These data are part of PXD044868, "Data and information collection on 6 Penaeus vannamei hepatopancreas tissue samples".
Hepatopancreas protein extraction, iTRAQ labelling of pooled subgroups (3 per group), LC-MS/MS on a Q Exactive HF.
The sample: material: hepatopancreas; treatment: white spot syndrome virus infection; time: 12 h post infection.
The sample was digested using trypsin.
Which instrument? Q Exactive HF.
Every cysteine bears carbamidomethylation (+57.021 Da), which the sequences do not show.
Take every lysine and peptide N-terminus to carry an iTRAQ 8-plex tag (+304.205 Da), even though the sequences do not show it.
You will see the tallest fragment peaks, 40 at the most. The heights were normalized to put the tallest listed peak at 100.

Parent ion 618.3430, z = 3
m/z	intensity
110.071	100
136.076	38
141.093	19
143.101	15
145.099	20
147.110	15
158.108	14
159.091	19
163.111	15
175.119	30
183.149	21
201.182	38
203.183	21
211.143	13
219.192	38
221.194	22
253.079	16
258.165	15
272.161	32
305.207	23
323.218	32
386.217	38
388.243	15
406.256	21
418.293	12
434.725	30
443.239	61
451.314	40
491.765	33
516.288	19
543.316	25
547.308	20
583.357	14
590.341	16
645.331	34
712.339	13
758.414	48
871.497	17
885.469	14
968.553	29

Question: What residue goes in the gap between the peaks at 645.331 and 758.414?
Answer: Observed 113.083, residue mass 113.084, matched to leucine or isoleucine (L/I).

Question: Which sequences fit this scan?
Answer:
* THLDNPLIENLNR 99%

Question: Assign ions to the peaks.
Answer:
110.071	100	immonium H
136.076	38	?
141.093	19	?
143.101	15	?
145.099	20	?
147.110	15	?
158.108	14	?
159.091	19	?
163.111	15	?
175.119	30	y1
183.149	21	internal PL-CO
201.182	38	?
203.183	21	?
211.143	13	internal PL
219.192	38	?
221.194	22	?
253.079	16	?
258.165	15	?
272.161	32	b2^2
305.207	23	?
323.218	32	?
386.217	38	b4^2
388.243	15	?
406.256	21	b1
418.293	12	?
434.725	30	b5-NH3^2
443.239	61	b5^2
451.314	40	?
491.765	33	b6^2
516.288	19	y4
543.316	25	b2
547.308	20	?
583.357	14	?
590.341	16	?
645.331	34	y5
712.339	13	?
758.414	48	y6
871.497	17	y7
885.469	14	b5
968.553	29	y8

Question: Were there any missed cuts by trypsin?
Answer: Missed sites: 0.

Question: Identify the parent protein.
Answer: Coiled-coil domain-containing protein (C7M84_005509, A0A423THI2), residues 117 to 129.

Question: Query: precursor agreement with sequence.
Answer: That is an error of -2.0 ppm, since the calculated m/z is 618.3443.